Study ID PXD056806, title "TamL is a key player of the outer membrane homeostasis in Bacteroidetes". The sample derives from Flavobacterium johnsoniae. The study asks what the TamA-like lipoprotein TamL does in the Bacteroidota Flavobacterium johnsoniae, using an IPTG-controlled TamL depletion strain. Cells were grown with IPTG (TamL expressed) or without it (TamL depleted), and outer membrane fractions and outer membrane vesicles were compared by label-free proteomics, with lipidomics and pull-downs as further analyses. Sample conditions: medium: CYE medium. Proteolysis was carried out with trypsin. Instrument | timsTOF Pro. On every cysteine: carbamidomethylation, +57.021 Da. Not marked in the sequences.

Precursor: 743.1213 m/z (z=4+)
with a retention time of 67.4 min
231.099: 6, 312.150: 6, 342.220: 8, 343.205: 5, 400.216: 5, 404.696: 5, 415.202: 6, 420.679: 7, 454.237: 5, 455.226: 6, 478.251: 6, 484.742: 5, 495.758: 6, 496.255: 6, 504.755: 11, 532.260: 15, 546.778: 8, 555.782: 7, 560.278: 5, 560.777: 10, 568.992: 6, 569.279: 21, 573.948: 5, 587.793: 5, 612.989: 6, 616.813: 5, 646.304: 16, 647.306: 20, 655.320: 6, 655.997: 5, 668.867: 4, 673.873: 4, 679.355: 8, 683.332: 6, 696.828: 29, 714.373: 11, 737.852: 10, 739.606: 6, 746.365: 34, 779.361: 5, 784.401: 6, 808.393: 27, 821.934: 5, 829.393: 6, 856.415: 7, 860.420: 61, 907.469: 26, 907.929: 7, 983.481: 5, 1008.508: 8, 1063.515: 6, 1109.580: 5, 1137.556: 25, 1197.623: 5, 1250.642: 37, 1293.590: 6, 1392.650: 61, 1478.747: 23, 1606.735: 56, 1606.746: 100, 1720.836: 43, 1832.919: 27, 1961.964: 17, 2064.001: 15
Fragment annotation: 714.373: y6+; 829.393: y7+ +N[Deamidated]; 415.202: y7++; 1063.515: y9+ +PH; 532.260: y9++; 646.304: y11++ +PM; 1392.650: y12+ +T; 696.828: y12++; 746.365: y13++ +V; 1606.746: y14+ +D; 860.420: y15++ +I; 573.948: y15+++; 1832.919: y16+ +I; 1961.964: y17+ +E; 679.355: b7+; 808.393: b8+ +E; 404.696: b8++; 907.469: b9+ +V; 454.237: b9++; 1008.508: b10+ +T; 504.755: b10++; 1137.556: b11+ +E; 569.279: b11++; 1250.642: b12+ +I; 1478.747: b14+ +ID; 737.852: y13-NH3++; 495.758: b10-H2O++; 560.278: b11-H2O++; 616.813: b12-H2O++; 231.099: internal TE; 496.255: b10-H2O++ M+1
Interpretation: SIHNGGIEVTEIIDVTPMPHN[Deamidated]GCRPPK (confident, 98%)
PTMs: deamidation on N21 | Chemical formula: C127H205N37O41S2 | Calculated monoisotopic mass: 2968.4535 Da | Mass error: +0.9 ppm | Bonds covered: 13 of 26 | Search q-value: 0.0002 | Protein: Small ribosomal subunit protein uS11 (rpsK, A5FN17) | Location: 97-123 | Organism: Flavobacterium johnsoniae | Neutral mass: 2968.456 Da | Stretches of unproven order: S1-I7, P17-M18, P19-H20, G22-K27